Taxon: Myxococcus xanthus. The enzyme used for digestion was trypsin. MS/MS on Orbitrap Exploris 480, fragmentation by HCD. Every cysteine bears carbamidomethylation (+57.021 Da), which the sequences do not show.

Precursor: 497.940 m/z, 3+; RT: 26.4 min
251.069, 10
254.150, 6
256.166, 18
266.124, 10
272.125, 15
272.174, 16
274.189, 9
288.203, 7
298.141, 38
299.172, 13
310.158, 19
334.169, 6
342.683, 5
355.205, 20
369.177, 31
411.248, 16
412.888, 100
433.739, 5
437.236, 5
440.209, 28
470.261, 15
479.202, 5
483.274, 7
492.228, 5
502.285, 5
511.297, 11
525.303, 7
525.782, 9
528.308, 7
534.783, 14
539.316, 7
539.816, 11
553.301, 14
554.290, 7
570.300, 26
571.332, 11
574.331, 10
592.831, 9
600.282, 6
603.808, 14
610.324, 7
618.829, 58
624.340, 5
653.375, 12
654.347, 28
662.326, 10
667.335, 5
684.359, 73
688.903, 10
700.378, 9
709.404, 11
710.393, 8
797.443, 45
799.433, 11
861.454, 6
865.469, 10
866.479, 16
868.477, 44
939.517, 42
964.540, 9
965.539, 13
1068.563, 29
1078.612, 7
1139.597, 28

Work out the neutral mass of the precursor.
Evaluating 3 × (m/z − 1.00728) gives 1490.798 Da.

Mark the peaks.
256.166 b3; 272.125 int(AEA); 274.189 y2; 298.141 int(PAE); 334.169 y5-NH3++; 342.683 y5++; 369.177 int(APAE); 411.248 y3; 412.888 y11+++; 470.261 y8++; 525.303 a6; 525.782 y9-H2O++; 534.783 y9++; 553.301 b6; 570.300 y10++; 618.829 y11++; 624.340 b7; 654.347 y12++; 667.335 y5-NH3; 684.359 y5; 797.443 y6; 868.477 y7; 939.517 y8; 1068.563 y9; 1139.597 y10

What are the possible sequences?
ALAPAEAALWSHVR 99%